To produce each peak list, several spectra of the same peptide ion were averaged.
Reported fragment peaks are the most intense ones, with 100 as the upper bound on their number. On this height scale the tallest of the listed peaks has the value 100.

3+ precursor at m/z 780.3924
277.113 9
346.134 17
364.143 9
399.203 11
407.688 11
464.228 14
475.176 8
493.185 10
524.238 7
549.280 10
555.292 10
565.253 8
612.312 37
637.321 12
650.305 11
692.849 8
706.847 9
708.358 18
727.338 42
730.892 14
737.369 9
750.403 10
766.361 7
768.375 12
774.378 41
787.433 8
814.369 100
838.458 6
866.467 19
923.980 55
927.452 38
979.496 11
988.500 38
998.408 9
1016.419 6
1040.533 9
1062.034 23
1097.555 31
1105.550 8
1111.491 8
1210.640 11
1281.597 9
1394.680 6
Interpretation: ESFEN[Deamidated]GTLHLIGLLSDGGVHSR
Confidence: 0.99
Calculated monoisotopic mass: 2338.1553 Da; Backbone bonds with an ion: 17 of 21
Interpreted peaks: 399.203 = y3, 555.292 = y5, 612.312 = y6, 727.338 = y7, 814.369 = y8, 407.688 = y8^2, 927.452 = y9, 464.228 = y9^2, 1040.533 = y10, 1097.555 = y11, 549.280 = y11^2, 1210.640 = y12, 730.892 = y14^2, 787.433 = y15^2, 866.467 = y17^2, 923.980 = y18^2, 988.500 = y19^2, 1062.034 = y20^2, 708.358 = y20^3, 1105.550 = y21^2, 737.369 = y21^3, 364.143 = b3, 493.185 = b4, 1016.419 = b9, 565.253 = b10^2, 650.305 = b12^2, 706.847 = b13^2, 979.496 = y19-H2O^2, 346.134 = b3-H2O, 475.176 = b4-H2O, 998.408 = b9-H2O, 1111.491 = b10-H2O, 1281.597 = b12-H2O, 1394.680 = b13-H2O, 774.378 = prec-H2O^3, 277.113 = internal FE

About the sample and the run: Sampled organism(s): Zea mays. Ions fragmented via CID.